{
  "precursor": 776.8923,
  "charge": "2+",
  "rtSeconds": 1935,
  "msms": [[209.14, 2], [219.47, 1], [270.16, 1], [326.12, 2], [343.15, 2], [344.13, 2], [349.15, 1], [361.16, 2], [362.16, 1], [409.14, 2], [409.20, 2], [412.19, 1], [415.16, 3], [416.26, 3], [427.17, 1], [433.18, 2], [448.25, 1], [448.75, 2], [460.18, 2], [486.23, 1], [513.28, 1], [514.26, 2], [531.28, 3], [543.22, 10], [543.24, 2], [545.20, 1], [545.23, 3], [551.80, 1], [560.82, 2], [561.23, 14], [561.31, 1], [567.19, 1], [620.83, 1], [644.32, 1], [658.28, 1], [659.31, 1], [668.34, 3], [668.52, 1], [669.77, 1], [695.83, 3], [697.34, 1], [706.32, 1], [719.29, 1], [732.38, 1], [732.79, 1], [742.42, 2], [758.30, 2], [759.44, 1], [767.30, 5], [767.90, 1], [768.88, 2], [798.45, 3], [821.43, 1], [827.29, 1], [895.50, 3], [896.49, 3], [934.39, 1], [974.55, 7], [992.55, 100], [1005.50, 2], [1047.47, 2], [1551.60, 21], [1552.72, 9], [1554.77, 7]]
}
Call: AEMTQPPGPLN(deam)GLAR
Confidence: moderate, 75%
Other candidates: another sequence or form (very low, 25%)
Identified fragments: 343.15 -> int. MTQ-18 | 361.16 -> int. MTQ | 415.16 -> b4-18 | 416.26 -> y4 | 433.18 -> b4 | 448.25 -> y9^2 | 514.26 -> y5-17 | 531.28 -> y5 | 543.22 -> b5-18 | 560.82 -> y11^2 | 561.23 -> b5 | 658.28 -> b6 | 668.34 -> y13-17^2 | 732.38 -> y14-18^2 | 767.90 -> p-18^2 | 798.45 -> y8 | 895.50 -> y9 | 992.55 -> y10

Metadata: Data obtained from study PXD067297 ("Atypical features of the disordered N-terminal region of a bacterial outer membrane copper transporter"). The sample originates from Caulobacter vibrioides NA1000. Recorded for this sample: strain: NA1000; medium: PYE. Enzyme: trypsin. The data come from timsTOF Pro.